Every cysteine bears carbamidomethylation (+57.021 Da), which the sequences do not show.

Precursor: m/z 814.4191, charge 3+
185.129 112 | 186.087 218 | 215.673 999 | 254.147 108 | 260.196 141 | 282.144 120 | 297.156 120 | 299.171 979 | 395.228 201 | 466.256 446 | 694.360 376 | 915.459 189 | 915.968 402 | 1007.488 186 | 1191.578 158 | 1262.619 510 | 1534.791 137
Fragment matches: 260.20 (y2 +IK), 1007.49 (y8), 1191.58 (y10 +AL), 1262.62 (y11 +A), 915.46 (y18^2), 186.09 (b2 +QG), 299.17 (b3 +I), 282.14 (b3-17), 395.23 (b4-17), 185.13 (IA internal), 297.16 (PAGA internal), 915.97 (y18^2+i)
Sequence: QGIIAEPAGAASIAALEEMKDDIK [good, 90%]
Modified residues: none
Theoretical neutral mass: 2440.2519 Da
Mass error: -6.7 ppm
Intensity explained: 62%
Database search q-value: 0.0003
Source protein: L-threonine dehydratase (ilvA, A0AAX1K1M0)
Residues: 277-300
Organism: Streptococcus mutans
Stretches of unproven order: Q1-G2, I4-E6, P7-I13, A15-L16, E17-D22, I23-K24

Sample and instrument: The sample analysed here came from Streptococcus mutans serotype C. Sample conditions: material: cytoplasmic membrane; medium: Terleckyj defined medium; genotype: sfp deletion. Digestion of the proteins employed trypsin. Spectra from Q Exactive HF.